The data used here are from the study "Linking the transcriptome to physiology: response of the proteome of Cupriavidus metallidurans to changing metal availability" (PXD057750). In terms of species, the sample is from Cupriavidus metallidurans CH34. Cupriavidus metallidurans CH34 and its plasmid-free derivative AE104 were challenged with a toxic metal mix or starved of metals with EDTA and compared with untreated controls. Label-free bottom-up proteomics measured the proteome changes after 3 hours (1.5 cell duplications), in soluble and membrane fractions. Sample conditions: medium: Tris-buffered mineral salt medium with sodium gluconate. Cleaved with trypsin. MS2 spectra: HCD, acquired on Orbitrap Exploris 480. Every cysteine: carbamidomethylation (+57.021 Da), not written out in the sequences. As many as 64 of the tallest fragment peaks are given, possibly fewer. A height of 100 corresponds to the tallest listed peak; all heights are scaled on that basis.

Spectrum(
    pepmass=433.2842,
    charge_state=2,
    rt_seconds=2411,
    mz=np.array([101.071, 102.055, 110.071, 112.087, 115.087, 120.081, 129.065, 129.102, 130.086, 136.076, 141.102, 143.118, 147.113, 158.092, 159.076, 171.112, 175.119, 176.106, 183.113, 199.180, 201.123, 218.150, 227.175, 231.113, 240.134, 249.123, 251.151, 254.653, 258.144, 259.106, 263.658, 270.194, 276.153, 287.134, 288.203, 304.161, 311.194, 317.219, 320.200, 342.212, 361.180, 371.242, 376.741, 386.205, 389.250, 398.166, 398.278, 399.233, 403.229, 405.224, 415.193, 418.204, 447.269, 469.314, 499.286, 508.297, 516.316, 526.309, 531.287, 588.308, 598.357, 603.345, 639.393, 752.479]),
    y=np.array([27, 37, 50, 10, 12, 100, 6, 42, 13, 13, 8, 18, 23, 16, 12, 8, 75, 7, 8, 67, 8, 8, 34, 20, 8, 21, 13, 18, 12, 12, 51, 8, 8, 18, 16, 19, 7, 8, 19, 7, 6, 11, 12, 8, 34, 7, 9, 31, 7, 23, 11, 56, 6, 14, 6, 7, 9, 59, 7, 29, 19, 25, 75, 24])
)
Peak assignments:
m/z 175.119: y1 +R
m/z 288.203: y2 +I
m/z 389.250: y3 +T
m/z 526.309: y4 +H
m/z 263.658: y4^2
m/z 639.393: y5 +L
m/z 320.200: y5^2
m/z 752.479: y6 +L
m/z 376.741: y6^2
m/z 227.175: b2 +IL
m/z 158.092: y1-NH3
m/z 270.194: y2-H2O
m/z 371.242: y3-H2O
m/z 508.297: y4-H2O
m/z 254.653: y4-H2O^2
m/z 311.194: y5-H2O^2
m/z 199.180: a2
m/z 251.151: internal LH
m/z 110.071: Imm-H
m/z 112.087: Imm-R-NH3
Assignment: ILLHTIR [confident]
Calculated monoisotopic mass: 864.5545 Da
Error: -0.8 ppm
Share of listed intensity explained: 44%
Bonds covered: 6 of 6
Source protein: Ribonucleoside-diphosphate reductase (nrdA, Q1LIR6)
Location: 234-240
Protein's organism: Cupriavidus metallidurans
Neutral mass: 864.554 Da